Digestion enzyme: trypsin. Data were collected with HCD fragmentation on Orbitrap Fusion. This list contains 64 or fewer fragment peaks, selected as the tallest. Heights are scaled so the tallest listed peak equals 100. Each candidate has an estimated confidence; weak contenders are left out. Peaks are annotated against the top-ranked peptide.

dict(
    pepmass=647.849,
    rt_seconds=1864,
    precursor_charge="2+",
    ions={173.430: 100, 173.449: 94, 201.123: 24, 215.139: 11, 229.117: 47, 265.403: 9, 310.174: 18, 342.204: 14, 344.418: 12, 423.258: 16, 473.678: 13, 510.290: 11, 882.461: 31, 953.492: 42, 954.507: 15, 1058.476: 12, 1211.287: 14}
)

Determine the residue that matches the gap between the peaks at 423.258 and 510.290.
Gap 87.032: serine (S), residue mass 87.032.

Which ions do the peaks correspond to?
229.117 [b2], 953.492 [y9], 882.461 [y8], 201.123 [a2], 310.174 [y2], 423.258 [y3], 342.204 [b3], 510.290 [y4]

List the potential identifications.
IDIAGTVDSIYK
Chance of being right: 0.99
Alternatives: none

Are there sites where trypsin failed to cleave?
Missed cleavages: none.

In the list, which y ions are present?
y2, y3, y4, y8 and y9.

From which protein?
Peptidase, M16 family (CD630_26600, Q182Z3), residues 171 to 182.

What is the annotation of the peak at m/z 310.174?
You are looking at y2 at m/z 310.174, which corresponds to the last 2 residues (YK), charge 1+.